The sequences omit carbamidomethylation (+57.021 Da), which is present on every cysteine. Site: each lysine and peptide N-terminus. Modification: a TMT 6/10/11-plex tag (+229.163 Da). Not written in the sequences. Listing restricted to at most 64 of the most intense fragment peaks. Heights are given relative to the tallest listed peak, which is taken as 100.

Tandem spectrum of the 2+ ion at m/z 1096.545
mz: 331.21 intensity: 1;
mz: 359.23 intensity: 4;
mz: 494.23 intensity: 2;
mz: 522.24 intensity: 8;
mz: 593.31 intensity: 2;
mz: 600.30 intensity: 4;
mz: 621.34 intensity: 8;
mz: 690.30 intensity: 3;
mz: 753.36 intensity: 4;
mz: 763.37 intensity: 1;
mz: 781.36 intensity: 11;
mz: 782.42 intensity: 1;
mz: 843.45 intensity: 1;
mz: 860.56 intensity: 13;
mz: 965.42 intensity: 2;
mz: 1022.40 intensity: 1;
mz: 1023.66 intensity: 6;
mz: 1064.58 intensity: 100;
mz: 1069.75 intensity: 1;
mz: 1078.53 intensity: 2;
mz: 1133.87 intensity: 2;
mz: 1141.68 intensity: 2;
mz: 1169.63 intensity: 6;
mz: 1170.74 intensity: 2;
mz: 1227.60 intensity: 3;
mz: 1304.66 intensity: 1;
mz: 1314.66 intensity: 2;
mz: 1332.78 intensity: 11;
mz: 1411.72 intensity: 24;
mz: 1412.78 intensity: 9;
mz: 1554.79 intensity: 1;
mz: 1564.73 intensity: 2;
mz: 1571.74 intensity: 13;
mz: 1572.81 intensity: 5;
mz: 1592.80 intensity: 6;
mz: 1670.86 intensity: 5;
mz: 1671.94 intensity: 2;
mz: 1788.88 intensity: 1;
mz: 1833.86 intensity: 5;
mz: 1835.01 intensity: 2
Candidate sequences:
- EYVCPSGFYPYPVQTR (confidence 90%)
Formula: C99[13C]4H147N22[15N]O28S | Explained intensity: 56% | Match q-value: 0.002 | Species: Homo sapiens | Neutral mass: 2191.075 Da | Stretches of unproven order: P5-S6, G7-F8, P10-Y11, P12-V13, Q14-R16
Assignments: 600.30 (y5); 860.56 (y7); 1023.66 (y8); 1227.60 (y10); 1411.72 (y12); 1571.74 (y13); 1670.86 (y14); 1833.86 (y15); 359.23 (b1); 522.24 (b2); 621.34 (b3); 781.36 (b4); 1169.63 (b8); 1332.78 (b9); 1592.80 (b11); 1788.88 (b13); 843.45 (y7-17); 331.21 (a1); 494.23 (a2); 593.31 (a3); 753.36 (a4); 1141.68 (a8); 782.42 (b4 13C); 1412.78 (y12 13C); 1572.81 (y13 13C); 1835.01 (y15 13C)

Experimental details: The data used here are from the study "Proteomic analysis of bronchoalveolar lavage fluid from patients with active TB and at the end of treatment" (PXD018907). The sample analysed here came from Homo sapiens. Sample details: material: bronchoalveolar lavage fluid supernatant; mixed groups: active TB pretreatment and end of treatment in one TMT set; extract: albumin and IgG depleted, C18 StageTip fractionated peptides; fraction: fraction 6. Proteolytic enzyme: trypsin. Fragment spectra were generated by CID and measured on Orbitrap Fusion Lumos. Fragment masses are of low resolution, good to about 0.5 m/z.